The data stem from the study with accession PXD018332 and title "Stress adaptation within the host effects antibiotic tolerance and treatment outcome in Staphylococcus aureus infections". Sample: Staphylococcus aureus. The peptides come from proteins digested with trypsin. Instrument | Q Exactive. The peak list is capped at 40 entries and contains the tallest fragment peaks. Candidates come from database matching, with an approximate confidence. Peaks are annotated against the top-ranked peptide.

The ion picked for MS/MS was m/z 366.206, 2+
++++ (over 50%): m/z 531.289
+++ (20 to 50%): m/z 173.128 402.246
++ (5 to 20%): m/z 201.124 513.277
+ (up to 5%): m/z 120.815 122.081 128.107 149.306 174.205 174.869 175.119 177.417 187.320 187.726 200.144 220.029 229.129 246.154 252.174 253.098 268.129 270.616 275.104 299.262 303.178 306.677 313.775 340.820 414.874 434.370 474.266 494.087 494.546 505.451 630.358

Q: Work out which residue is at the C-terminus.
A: R, arginine.

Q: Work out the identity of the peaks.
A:
- 175.119: y1 +R
- 246.154: y2 +A
- 402.246: y4 +GV
- 531.289: y5 +E
- 630.358: y6 +V
- 201.124: b2 +TV
- 229.129: y2-NH3
- 513.277: y5-H2O
- 306.677: y6-H2O++
- 173.128: a2

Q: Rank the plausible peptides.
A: TVEGVAR
Assignment confidence: near certain
Competing matches: nothing close